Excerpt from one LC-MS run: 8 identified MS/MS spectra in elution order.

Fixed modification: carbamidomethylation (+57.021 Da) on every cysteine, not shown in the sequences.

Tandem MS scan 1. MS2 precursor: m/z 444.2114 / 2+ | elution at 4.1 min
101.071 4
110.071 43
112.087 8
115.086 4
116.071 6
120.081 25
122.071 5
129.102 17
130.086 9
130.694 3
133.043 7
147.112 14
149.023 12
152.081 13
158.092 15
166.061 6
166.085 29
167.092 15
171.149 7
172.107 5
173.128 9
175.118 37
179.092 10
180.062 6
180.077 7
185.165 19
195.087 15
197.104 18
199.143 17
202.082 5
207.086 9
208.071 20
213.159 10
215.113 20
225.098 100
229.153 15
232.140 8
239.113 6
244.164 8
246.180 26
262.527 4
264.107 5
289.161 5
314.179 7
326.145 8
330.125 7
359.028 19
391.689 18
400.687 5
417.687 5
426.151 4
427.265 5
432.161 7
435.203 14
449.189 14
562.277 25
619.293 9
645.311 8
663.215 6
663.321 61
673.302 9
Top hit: SHTLCNR
Estimated probability: 99%
Modified residues: only the fixed ones | Monoisotopic mass: 886.4079 Da | Share of listed intensity explained: 47% | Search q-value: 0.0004 | Order not fixed by the main ion series: S1-H2
Annotated peaks:
101.071 4 ?
110.071 43 imm H
112.087 8 imm R-NH3
115.086 4 ?
116.071 6 ?
120.081 25 ?
122.071 5 ?
129.102 17 ?
130.086 9 ?
130.694 3 ?
133.043 7 imm C(cam)
147.112 14 ?
149.023 12 ?
152.081 13 ?
158.092 15 y1-NH3
166.061 6 ?
166.085 29 ?
167.092 15 ?
171.149 7 ?
172.107 5 ?
173.128 9 ?
175.118 37 y1
179.092 10 ?
180.062 6 ?
180.077 7 ?
185.165 19 ?
195.087 15 ?
197.104 18 a2
199.143 17 ?
202.082 5 ?
207.086 9 b2-H2O
208.071 20 ?
213.159 10 ?
215.113 20 ?
225.098 100 b2
229.153 15 ?
232.140 8 ?
239.113 6 int HT
244.164 8 ?
246.180 26 ?
262.527 4 ?
264.107 5 ?
289.161 5 y2
314.179 7 ?
326.145 8 b3
330.125 7 ?
359.028 19 ?
391.689 18 y6-H2O++
400.687 5 ?
417.687 5 ?
426.151 4 ?
427.265 5 ?
432.161 7 y3-NH3
435.203 14 precursor-H2O++
449.189 14 y3
562.277 25 y4
619.293 9 ?
645.311 8 y5-H2O
663.215 6 ?
663.321 61 y5
673.302 9 ?

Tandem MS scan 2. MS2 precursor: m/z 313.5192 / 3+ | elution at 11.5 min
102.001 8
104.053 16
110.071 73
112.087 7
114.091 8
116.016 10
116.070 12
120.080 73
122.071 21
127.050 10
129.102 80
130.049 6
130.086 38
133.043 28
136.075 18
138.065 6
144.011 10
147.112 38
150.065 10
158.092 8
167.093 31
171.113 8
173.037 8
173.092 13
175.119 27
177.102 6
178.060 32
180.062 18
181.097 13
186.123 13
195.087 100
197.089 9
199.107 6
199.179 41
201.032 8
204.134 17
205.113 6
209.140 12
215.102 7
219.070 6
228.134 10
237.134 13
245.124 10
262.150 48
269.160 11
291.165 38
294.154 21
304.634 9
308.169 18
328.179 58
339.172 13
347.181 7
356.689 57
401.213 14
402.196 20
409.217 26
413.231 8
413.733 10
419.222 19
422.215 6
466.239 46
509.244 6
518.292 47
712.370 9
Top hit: LIGHVQSGK
Estimated probability: 99%
Modified residues: none | Monoisotopic mass: 937.5345 Da | Share of listed intensity explained: 44% | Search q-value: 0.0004 | Order not fixed by the main ion series: none
Annotated peaks:
102.001 8 ?
104.053 16 ?
110.071 73 imm H
112.087 7 ?
114.091 8 ?
116.016 10 ?
116.070 12 ?
120.080 73 ?
122.071 21 ?
127.050 10 ?
129.102 80 y1-H2O
130.049 6 ?
130.086 38 y1-NH3
133.043 28 ?
136.075 18 ?
138.065 6 ?
144.011 10 ?
147.112 38 y1
150.065 10 ?
158.092 8 ?
167.093 31 ?
171.113 8 ?
173.037 8 ?
173.092 13 ?
175.119 27 ?
177.102 6 ?
178.060 32 ?
180.062 18 ?
181.097 13 ?
186.123 13 y2-H2O
195.087 100 ?
197.089 9 ?
199.107 6 ?
199.179 41 a2
201.032 8 ?
204.134 17 y2
205.113 6 ?
209.140 12 ?
215.102 7 ?
219.070 6 ?
228.134 10 ?
237.134 13 ?
245.124 10 ?
262.150 48 ?
269.160 11 ?
291.165 38 y3
294.154 21 int GHV
304.634 9 ?
308.169 18 int IGH
328.179 58 y6++
339.172 13 ?
347.181 7 ?
356.689 57 y7++
401.213 14 y4-H2O
402.196 20 y4-NH3
409.217 26 ?
413.231 8 y8++
413.733 10 ?
419.222 19 y4
422.215 6 int GHVQ
466.239 46 ?
509.244 6 ?
518.292 47 y5
712.370 9 y7

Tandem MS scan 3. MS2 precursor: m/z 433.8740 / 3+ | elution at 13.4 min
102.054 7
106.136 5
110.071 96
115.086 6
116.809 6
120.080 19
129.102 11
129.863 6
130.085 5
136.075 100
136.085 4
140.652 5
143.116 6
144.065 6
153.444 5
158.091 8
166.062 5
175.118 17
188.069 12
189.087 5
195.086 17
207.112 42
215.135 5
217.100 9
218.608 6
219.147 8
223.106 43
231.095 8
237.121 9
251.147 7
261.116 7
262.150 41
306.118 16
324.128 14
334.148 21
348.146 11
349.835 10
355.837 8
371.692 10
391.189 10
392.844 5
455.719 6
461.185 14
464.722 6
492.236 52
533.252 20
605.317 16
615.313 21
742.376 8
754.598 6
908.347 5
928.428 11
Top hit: AYHGEHLTESR
Estimated probability: 99%
Modified residues: none | Monoisotopic mass: 1298.6004 Da | Share of listed intensity explained: 68% | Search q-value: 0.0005 | Order not fixed by the main ion series: A1-Y2, G4-E5
Annotated peaks:
102.054 7 imm E
106.136 5 ?
110.071 96 imm H
115.086 6 ?
116.809 6 ?
120.080 19 ?
129.102 11 ?
129.863 6 ?
130.085 5 ?
136.075 100 imm Y
136.085 4 ?
140.652 5 ?
143.116 6 ?
144.065 6 ?
153.444 5 ?
158.091 8 y1-NH3
166.062 5 ?
175.118 17 y1
188.069 12 ?
189.087 5 ?
195.086 17 int HG
207.112 42 a2
215.135 5 int LT
217.100 9 ?
218.608 6 ?
219.147 8 ?
223.106 43 ?
231.095 8 int TE
237.121 9 ?
251.147 7 int HL
261.116 7 ?
262.150 41 y2
306.118 16 int HGE-H2O
324.128 14 int HGE
334.148 21 ?
348.146 11 b6++
349.835 10 ?
355.837 8 y9+++
371.692 10 y6++
391.189 10 y3
392.844 5 ?
455.719 6 y8-H2O++
461.185 14 int HGEH
464.722 6 y8++
492.236 52 y4
533.252 20 y9++
605.317 16 y5
615.313 21 ?
742.376 8 y6
754.598 6 ?
908.347 5 ?
928.428 11 y8

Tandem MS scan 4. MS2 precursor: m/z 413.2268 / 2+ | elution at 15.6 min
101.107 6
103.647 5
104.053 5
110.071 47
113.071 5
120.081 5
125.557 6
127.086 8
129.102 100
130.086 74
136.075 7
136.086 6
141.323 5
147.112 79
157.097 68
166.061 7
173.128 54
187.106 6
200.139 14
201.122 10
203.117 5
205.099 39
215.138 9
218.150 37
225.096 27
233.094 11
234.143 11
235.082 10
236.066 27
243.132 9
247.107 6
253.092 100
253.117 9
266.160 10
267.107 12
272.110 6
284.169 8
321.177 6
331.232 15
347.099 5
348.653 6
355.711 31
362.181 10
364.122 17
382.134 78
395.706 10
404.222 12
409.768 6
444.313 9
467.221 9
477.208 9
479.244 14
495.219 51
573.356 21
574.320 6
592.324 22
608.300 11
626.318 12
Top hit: DHEILAK
Estimated probability: 99%
Modified residues: none | Monoisotopic mass: 824.4392 Da | Share of listed intensity explained: 66% | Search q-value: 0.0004 | Order not fixed by the main ion series: none
Annotated peaks:
101.107 6 imm K
103.647 5 ?
104.053 5 ?
110.071 47 imm H
113.071 5 ?
120.081 5 ?
125.557 6 ?
127.086 8 ?
129.102 100 y1-H2O
130.086 74 y1-NH3
136.075 7 ?
136.086 6 ?
141.323 5 ?
147.112 79 y1
157.097 68 ?
166.061 7 ?
173.128 54 ?
187.106 6 ?
200.139 14 y2-H2O
201.122 10 y2-NH3
203.117 5 ?
205.099 39 ?
215.138 9 int EI-CO
218.150 37 y2
225.096 27 a2
233.094 11 ?
234.143 11 ?
235.082 10 b2-H2O
236.066 27 ?
243.132 9 int EI
247.107 6 ?
253.092 100 b2
253.117 9 ?
266.160 10 ?
267.107 12 int HE
272.110 6 ?
284.169 8 ?
321.177 6 ?
331.232 15 y3
347.099 5 ?
348.653 6 ?
355.711 31 y6++
362.181 10 ?
364.122 17 b3-H2O
382.134 78 b3
395.706 10 ?
404.222 12 precursor-H2O++
409.768 6 ?
444.313 9 y4
467.221 9 a4
477.208 9 b4-H2O
479.244 14 ?
495.219 51 b4
573.356 21 y5
574.320 6 ?
592.324 22 ?
608.300 11 b5
626.318 12 ?

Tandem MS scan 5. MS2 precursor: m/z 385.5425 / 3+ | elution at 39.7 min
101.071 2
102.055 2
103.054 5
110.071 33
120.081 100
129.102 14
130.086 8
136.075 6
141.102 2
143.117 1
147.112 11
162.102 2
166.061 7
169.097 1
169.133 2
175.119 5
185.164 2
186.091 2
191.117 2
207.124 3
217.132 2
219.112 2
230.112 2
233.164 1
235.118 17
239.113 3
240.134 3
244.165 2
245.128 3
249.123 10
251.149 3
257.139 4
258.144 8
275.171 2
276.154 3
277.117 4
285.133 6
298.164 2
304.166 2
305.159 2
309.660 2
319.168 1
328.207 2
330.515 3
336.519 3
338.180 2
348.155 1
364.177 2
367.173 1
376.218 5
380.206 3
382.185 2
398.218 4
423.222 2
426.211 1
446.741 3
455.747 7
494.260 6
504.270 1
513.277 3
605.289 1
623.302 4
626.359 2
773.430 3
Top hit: FPHFIHTQK
Estimated probability: 99%
Modified residues: none | Monoisotopic mass: 1153.6033 Da | Share of listed intensity explained: 73% | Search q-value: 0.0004 | Order not fixed by the main ion series: none
Annotated peaks:
101.071 2 imm Q
102.055 2 ?
103.054 5 ?
110.071 33 imm H
120.081 100 imm F
129.102 14 y1-H2O
130.086 8 y1-NH3
136.075 6 ?
141.102 2 ?
143.117 1 ?
147.112 11 y1
162.102 2 ?
166.061 7 ?
169.097 1 ?
169.133 2 ?
175.119 5 ?
185.164 2 ?
186.091 2 ?
191.117 2 ?
207.124 3 int PH-CO
217.132 2 a2
219.112 2 ?
230.112 2 int TQ
233.164 1 ?
235.118 17 int PH
239.113 3 int HT
240.134 3 ?
244.165 2 ?
245.128 3 b2
249.123 10 ?
251.149 3 int IH
257.139 4 y4++
258.144 8 y2-NH3
275.171 2 y2
276.154 3 ?
277.117 4 ?
285.133 6 int HF
298.164 2 ?
304.166 2 y7+++
305.159 2 ?
309.660 2 ?
319.168 1 ?
328.207 2 ?
330.515 3 ?
336.519 3 y8+++
338.180 2 ?
348.155 1 ?
364.177 2 b3-H2O
367.173 1 int HTQ
376.218 5 y3
380.206 3 ?
382.185 2 b3
398.218 4 int HFI
423.222 2 ?
426.211 1 ?
446.741 3 y7-H2O++
455.747 7 y7++
494.260 6 ?
504.270 1 y8++
513.277 3 y4
605.289 1 ?
623.302 4 ?
626.359 2 y5
773.430 3 y6

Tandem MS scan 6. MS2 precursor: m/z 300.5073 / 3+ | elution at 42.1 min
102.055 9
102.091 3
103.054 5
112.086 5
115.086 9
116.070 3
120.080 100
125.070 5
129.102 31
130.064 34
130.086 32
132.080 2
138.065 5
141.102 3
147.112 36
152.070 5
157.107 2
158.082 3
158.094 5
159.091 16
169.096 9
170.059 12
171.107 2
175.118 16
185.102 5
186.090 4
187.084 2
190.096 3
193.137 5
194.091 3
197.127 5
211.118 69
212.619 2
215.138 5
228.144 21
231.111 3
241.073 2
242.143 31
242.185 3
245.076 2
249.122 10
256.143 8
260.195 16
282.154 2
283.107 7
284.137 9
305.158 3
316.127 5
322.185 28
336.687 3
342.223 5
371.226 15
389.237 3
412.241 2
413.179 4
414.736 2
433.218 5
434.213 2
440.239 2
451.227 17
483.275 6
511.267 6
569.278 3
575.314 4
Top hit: ARPWELK
Estimated probability: 99%
Modified residues: none | Monoisotopic mass: 898.5025 Da | Share of listed intensity explained: 41% | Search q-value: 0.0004 | Order not fixed by the main ion series: none
Annotated peaks:
102.055 9 imm E
102.091 3 ?
103.054 5 ?
112.086 5 imm R-NH3
115.086 9 ?
116.070 3 ?
120.080 100 ?
125.070 5 ?
129.102 31 y1-H2O
130.064 34 ?
130.086 32 y1-NH3
132.080 2 ?
138.065 5 ?
141.102 3 ?
147.112 36 y1
152.070 5 ?
157.107 2 ?
158.082 3 ?
158.094 5 ?
159.091 16 imm W
169.096 9 ?
170.059 12 ?
171.107 2 ?
175.118 16 ?
185.102 5 ?
186.090 4 ?
187.084 2 ?
190.096 3 ?
193.137 5 ?
194.091 3 ?
197.127 5 ?
211.118 69 b2-NH3
212.619 2 ?
215.138 5 ?
228.144 21 b2
231.111 3 ?
241.073 2 ?
242.143 31 ?
242.185 3 y2-H2O
245.076 2 ?
249.122 10 ?
256.143 8 b4++
260.195 16 y2
282.154 2 ?
283.107 7 ?
284.137 9 ?
305.158 3 ?
316.127 5 ?
322.185 28 ?
336.687 3 y5++
342.223 5 ?
371.226 15 y3-H2O
389.237 3 y3
412.241 2 ?
413.179 4 int PWE
414.736 2 y6++
433.218 5 ?
434.213 2 ?
440.239 2 int RPW
451.227 17 ?
483.275 6 ?
511.267 6 ?
569.278 3 int RPWE
575.314 4 y4

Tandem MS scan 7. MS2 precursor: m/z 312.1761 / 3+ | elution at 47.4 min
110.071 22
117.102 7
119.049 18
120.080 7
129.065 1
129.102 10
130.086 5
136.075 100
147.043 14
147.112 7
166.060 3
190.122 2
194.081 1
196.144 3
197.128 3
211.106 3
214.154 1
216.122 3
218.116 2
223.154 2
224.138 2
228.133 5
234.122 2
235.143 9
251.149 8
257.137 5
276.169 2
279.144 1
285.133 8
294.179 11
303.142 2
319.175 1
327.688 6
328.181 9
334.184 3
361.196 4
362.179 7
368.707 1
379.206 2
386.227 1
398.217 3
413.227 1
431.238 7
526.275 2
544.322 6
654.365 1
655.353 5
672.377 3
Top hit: YVQIHFK
Estimated probability: 99%
Modified residues: none | Monoisotopic mass: 933.5072 Da | Share of listed intensity explained: 73% | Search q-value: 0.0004 | Order not fixed by the main ion series: none
Annotated peaks:
110.071 22 imm H
117.102 7 ?
119.049 18 ?
120.080 7 imm F
129.065 1 ?
129.102 10 y1-H2O
130.086 5 y1-NH3
136.075 100 imm Y
147.043 14 ?
147.112 7 y1
166.060 3 ?
190.122 2 ?
194.081 1 ?
196.144 3 ?
197.128 3 ?
211.106 3 ?
214.154 1 ?
216.122 3 y3++
218.116 2 ?
223.154 2 int IH-CO
224.138 2 ?
228.133 5 int VQ
234.122 2 ?
235.143 9 a2
251.149 8 int IH
257.137 5 int HF-CO
276.169 2 y2-H2O
279.144 1 ?
285.133 8 int HF
294.179 11 y2
303.142 2 ?
319.175 1 ?
327.688 6 ?
328.181 9 y5-NH3++
334.184 3 ?
361.196 4 ?
362.179 7 ?
368.707 1 ?
379.206 2 int QIH
386.227 1 y6++
398.217 3 int IHF
413.227 1 y3-H2O
431.238 7 y3
526.275 2 int QIHF
544.322 6 y4
654.365 1 ?
655.353 5 y5-NH3
672.377 3 y5

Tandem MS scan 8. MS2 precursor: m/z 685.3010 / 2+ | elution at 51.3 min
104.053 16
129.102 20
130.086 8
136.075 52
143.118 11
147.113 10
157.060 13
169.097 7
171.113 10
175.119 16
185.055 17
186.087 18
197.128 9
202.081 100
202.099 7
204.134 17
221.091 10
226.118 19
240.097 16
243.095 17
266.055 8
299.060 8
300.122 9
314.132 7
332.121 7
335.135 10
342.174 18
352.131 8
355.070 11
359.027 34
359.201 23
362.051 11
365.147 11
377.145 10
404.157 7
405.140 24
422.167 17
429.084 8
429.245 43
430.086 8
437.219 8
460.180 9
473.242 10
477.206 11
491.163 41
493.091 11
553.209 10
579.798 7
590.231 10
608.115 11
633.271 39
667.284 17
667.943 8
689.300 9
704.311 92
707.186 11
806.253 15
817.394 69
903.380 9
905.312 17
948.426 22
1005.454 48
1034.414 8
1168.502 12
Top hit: SNYGMIACNPSR
Estimated probability: 99%
Modified residues: only the fixed ones | Monoisotopic mass: 1368.5915 Da | Share of listed intensity explained: 54% | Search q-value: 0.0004 | Order not fixed by the main ion series: S1-N2, P10-S11
Annotated peaks:
104.053 16 imm M
129.102 20 ?
130.086 8 ?
136.075 52 imm Y
143.118 11 ?
147.113 10 ?
157.060 13 ?
169.097 7 ?
171.113 10 ?
175.119 16 y1
185.055 17 b2-NH3
186.087 18 ?
197.128 9 ?
202.081 100 b2
202.099 7 ?
204.134 17 ?
221.091 10 int YG
226.118 19 ?
240.097 16 ?
243.095 17 ?
266.055 8 ?
299.060 8 ?
300.122 9 ?
314.132 7 ?
332.121 7 ?
335.135 10 int NYG
342.174 18 y3-NH3
352.131 8 int YGM
355.070 11 ?
359.027 34 ?
359.201 23 y3
362.051 11 ?
365.147 11 b3
377.145 10 ?
404.157 7 b4-H2O
405.140 24 b4-NH3
422.167 17 b4
429.084 8 ?
429.245 43 ?
430.086 8 ?
437.219 8 ?
460.180 9 ?
473.242 10 y4
477.206 11 ?
491.163 41 ?
493.091 11 ?
553.209 10 b5
579.798 7 ?
590.231 10 ?
608.115 11 ?
633.271 39 y5
667.284 17 ?
667.943 8 ?
689.300 9 ?
704.311 92 y6
707.186 11 ?
806.253 15 ?
817.394 69 y7
903.380 9 ?
905.312 17 ?
948.426 22 y8
1005.454 48 y9
1034.414 8 ?
1168.502 12 y10

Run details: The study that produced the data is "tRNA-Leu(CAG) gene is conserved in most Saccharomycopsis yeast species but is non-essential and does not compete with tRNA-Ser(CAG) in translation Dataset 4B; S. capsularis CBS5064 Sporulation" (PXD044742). Sample species: Saccharomycopsis capsularis. The study asks whether the conserved tRNA-Leu(CAG) gene of Saccharomycopsis yeasts causes CUG codons to be read as leucine as well as serine, particularly in meiosis and sporulation genes. This dataset holds shotgun proteomics of sporulating Saccharomycopsis capsularis strain CBS 5064 cultures, searched for CUG-site amino acid identity. Sample conditions: strain: CBS 5064; material: cells; treatment: sporulation conditions; medium: YM agar; time: 24 days at 25 °C. Enzymatic digestion was performed using trypsin. How were the spectra acquired? On Q Exactive, using HCD.